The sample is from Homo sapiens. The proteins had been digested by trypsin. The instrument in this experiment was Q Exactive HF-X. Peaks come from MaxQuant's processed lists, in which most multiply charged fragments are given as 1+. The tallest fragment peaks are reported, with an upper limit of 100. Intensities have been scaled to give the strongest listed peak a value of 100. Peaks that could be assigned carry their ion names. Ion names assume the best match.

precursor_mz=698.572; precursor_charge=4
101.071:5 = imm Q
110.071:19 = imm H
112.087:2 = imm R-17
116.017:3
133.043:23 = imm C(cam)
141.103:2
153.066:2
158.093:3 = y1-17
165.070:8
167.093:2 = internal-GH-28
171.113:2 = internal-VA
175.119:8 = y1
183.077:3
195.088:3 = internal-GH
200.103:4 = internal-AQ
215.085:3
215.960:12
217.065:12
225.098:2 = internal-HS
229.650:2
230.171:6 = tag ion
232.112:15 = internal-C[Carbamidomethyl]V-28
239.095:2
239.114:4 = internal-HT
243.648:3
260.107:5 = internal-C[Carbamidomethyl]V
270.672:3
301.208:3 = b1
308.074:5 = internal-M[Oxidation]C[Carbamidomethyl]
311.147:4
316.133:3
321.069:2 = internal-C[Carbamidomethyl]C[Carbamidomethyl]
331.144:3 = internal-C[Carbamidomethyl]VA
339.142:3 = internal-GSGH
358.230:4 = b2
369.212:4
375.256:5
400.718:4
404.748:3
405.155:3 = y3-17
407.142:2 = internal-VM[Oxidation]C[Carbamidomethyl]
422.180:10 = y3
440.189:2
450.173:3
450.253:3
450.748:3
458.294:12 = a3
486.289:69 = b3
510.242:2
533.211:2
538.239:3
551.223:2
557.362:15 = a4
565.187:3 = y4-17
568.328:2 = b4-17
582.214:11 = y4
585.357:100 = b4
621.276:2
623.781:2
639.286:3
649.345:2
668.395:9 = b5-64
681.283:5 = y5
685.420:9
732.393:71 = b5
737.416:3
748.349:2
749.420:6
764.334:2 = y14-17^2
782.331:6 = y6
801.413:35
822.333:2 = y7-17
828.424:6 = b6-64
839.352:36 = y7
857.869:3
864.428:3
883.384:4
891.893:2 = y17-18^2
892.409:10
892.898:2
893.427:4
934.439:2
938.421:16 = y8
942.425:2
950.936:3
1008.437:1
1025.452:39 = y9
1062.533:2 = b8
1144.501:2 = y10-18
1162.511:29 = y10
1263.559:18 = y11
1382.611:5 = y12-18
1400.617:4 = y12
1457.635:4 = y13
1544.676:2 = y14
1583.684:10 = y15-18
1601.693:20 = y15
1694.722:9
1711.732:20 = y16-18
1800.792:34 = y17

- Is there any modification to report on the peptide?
  Yes. To be listed: a TMT 6/10/11-plex tag on the N-terminus, oxidation on M5, carbamidomethylation on C6, carbamidomethylation on C21 and carbamidomethylation on C22.

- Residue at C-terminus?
  Residue: arginine (R).

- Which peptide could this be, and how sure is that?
  [TMT6plex]-AGQVM[Oxidation]C[Carbamidomethyl]VAQGSGHTHSVGTVC[Carbamidomethyl]C[Carbamidomethyl]SR
Probability correct: 0.99